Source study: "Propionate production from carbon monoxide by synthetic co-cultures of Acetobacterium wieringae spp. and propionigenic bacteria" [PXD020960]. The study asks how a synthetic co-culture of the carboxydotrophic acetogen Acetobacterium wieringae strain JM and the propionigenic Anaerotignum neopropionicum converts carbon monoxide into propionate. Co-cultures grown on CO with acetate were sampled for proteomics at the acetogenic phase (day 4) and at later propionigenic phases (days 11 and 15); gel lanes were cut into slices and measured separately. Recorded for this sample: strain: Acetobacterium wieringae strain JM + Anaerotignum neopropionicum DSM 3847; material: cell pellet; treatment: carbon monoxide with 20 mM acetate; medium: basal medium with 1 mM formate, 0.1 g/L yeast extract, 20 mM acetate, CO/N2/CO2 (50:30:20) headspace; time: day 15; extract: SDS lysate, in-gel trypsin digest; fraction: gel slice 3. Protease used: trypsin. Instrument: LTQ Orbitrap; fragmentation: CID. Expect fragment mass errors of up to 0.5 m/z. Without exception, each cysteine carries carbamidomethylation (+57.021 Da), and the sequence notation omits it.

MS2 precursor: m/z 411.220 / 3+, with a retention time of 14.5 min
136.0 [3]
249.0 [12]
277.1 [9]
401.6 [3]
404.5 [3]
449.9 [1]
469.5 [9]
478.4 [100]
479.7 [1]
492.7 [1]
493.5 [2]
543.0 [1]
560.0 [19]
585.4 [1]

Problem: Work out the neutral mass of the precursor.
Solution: 1230.638 Da; that is (m/z − 1.00728) times 3.

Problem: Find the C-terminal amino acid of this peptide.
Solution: Lysine (K)

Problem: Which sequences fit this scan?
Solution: LYGGTNQHLTK
Probability correct: 0.99
Alternative assignments: none in contention

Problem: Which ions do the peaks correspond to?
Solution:
| m/z | ion |
|---|---|
| 478.4 | y(9)++ |
| 560.0 | y(10)++ |
| 249.0 | a(2) |
| 469.5 | y(9)-H2O++ |
| 277.1 | b(2) |
| 136.0 | immonium Y |

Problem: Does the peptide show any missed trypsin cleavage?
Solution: No missed cleavages.

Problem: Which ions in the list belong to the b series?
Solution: b2.

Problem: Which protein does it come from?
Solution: Ribokinase (rbsK_2, A0A136WF20, Anaerotignum neopropionicum), residues 105 to 115.

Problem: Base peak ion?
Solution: m/z 478.4 is identified as y(9)++, representing the last 9 residues (GGTNQHLTK), charge 2+.